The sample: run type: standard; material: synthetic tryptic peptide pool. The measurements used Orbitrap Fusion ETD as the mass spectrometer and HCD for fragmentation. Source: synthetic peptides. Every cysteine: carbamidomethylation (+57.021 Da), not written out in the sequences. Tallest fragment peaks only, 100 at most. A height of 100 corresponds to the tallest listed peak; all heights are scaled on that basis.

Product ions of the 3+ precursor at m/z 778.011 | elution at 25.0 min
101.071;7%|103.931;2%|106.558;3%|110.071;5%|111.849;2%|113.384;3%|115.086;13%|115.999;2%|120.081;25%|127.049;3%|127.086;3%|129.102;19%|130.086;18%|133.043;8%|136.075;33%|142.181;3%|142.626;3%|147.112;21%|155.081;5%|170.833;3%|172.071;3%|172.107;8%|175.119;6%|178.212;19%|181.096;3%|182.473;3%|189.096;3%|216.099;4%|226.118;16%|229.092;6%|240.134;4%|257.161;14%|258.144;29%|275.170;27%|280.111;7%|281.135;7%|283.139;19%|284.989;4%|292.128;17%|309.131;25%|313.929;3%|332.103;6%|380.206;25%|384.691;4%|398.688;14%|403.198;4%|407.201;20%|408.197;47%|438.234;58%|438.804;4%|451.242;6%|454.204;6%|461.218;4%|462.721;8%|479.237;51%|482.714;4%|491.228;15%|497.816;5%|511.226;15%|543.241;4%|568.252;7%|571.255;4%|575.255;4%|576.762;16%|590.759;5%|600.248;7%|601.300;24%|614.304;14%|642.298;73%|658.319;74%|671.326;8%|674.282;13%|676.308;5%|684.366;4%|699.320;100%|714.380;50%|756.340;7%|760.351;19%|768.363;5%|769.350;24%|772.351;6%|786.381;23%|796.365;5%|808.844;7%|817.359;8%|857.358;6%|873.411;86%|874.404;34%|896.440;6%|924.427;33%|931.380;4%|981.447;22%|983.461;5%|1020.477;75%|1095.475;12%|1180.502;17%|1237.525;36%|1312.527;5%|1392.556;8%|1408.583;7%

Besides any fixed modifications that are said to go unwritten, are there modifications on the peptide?
No, there is none to report.

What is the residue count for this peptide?
Residue count: 22.

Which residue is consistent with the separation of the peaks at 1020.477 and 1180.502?
Between the peaks lies a gap of 160.025, matching cysteine (C) with carbamidomethylation, for which the residue mass is 160.031.

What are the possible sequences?
GGGHVAYGPQGNGCFSQGYYQK (confidence 0.99)

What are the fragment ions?
147.112 is y1, 275.170 is y2, 438.234 is y3, 601.300 is y4, 658.319 is y5, 786.381 is y6, 873.411 is y7, 1020.477 is y8, 1180.502 is y9, 590.759 is y9++, 1237.525 is y10, 1408.583 is y12, 817.359 is y14++, 172.071 is b3, 309.131 is b4, 408.197 is b5, 479.237 is b6, 642.298 is b7, 699.320 is b8, 796.365 is b9, 398.688 is b9++, 924.427 is b10, 462.721 is b10++, 981.447 is b11, 491.228 is b11++, 1095.475 is b12, 576.762 is b13++, 1312.527 is b14, 129.102 is y1-H2O, 130.086 is y1-NH3, 257.161 is y2-H2O, 258.144 is y2-NH3, 769.350 is y6-NH3, 808.844 is y14-NH3++, 461.218 is b6-H2O, 454.204 is b10-NH3++, 482.714 is b11-NH3++, 568.252 is b13-NH3++, 857.358 is b18-H2O++, 281.135 is a4, 380.206 is a5, 451.242 is a6, 614.304 is a7, 671.326 is a8, 896.440 is a10, 772.351 is p-NH3+++, 127.086 is internal GP-CO, 155.081 is internal GP, 216.099 is internal SQ, 226.118 is internal PQ, 229.092 is internal GNG, 283.139 is internal GPQ, 292.128 is internal YQ, 332.103 is internal NGC, 101.071 is immonium Q, 110.071 is immonium H, 120.081 is immonium F, 133.043 is immonium C(cam), 136.075 is immonium Y, 874.404 is y7 isotope

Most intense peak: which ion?
It is b8 at m/z 699.320: the first 8 residues (GGGHVAYG), charge 1+.

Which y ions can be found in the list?
y1, y2, y3, y4, y5, y6, y7, y8, y9, y10, y12 and y14.

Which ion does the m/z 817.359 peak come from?
For m/z 817.359, the assignment is y14++: the last 14 residues (PQGNGCFSQGYYQK), charge 2+.